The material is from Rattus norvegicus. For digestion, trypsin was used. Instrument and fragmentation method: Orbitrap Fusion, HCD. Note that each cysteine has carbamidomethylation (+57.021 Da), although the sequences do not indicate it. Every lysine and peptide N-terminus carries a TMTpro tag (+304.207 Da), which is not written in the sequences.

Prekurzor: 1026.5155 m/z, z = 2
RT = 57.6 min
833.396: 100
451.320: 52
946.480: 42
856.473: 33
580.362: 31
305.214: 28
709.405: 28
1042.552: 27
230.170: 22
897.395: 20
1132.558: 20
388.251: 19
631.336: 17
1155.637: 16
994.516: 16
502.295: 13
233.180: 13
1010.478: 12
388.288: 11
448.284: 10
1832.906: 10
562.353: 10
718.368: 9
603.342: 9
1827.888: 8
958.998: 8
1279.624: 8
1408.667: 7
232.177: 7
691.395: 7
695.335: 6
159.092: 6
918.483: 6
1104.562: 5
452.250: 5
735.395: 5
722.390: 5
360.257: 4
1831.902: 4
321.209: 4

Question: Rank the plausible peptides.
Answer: {"M[+15.9949]NESDIWFEEK": "99%"}

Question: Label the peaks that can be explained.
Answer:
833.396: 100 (b5-CH4SO)
451.320: 52 (y1)
946.480: 42 (b6-CH4SO)
856.473: 33 (y4)
580.362: 31 (y2)
305.214: 28 (tag ion)
709.405: 28 (y3)
1042.552: 27 (y5)
230.170: 22 (n/a)
897.395: 20 (b5)
1132.558: 20 (b7-CH4SO)
388.251: 19 (n/a)
631.336: 17 (b3-CH4SO)
1155.637: 16 (y6)
994.516: 16 (parent-CH4SO++)
502.295: 13 (b2-CH4SO)
233.180: 13 (n/a)
1010.478: 12 (b6)
388.288: 11 (n/a)
448.284: 10 (n/a)
1832.906: 10 (n/a)
562.353: 10 (y2-H2O)
718.368: 9 (b4-CH4SO)
603.342: 9 (n/a)
1827.888: 8 (n/a)
958.998: 8 (n/a)
1279.624: 8 (b8-CH4SO)
1408.667: 7 (b9-CH4SO)
232.177: 7 (n/a)
691.395: 7 (y3-H2O)
695.335: 6 (b3)
159.092: 6 (immonium W)
918.483: 6 (n/a)
1104.562: 5 (n/a)
452.250: 5 (b1)
735.395: 5 (n/a)
722.390: 5 (n/a)
360.257: 4 (n/a)
1831.902: 4 (n/a)
321.209: 4 (n/a)

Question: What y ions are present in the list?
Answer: y1, y2, y3, y4, y5 and y6.

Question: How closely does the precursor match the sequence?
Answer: Theoretical m/z = 1026.5156, thus error = -0.1 ppm.

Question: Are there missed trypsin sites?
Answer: Zero missed sites.